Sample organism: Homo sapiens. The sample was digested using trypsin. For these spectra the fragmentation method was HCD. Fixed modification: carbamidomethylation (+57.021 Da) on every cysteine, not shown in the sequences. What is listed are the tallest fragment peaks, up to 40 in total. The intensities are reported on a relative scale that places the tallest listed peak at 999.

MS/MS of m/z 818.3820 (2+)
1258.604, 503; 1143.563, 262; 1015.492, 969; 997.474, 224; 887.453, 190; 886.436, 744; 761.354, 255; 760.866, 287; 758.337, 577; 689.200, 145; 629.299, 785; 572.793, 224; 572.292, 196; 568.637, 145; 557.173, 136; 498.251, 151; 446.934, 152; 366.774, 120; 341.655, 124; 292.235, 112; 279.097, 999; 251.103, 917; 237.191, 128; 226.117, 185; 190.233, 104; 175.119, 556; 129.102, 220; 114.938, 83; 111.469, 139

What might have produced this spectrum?
1. DYVDKEKEMWHR, 99%

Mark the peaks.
[(279.097, "b2"), (1015.492, "y7"), (251.103, "a2"), (629.299, "y4"), (886.436, "y6"), (758.337, "y5"), (175.119, "y1"), (1258.604, "y9"), (760.866, "y11++"), (1143.563, "y8"), (997.474, "y7-H2O"), (572.793, "y8++ 13C"), (572.292, "y8++"), (498.251, "y3")]

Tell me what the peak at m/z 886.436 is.
m/z 886.436 is labelled y6, which refers to the last 6 residues (KEMWHR), charge 1+.

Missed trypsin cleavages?
Cleavage was missed after K5 and K7, for a total of 2.

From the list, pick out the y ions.
y1, y3, y4, y5, y6, y7, y8, y9 and y11.

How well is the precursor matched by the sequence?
-1.0 ppm, based on a calculated m/z of 818.3828.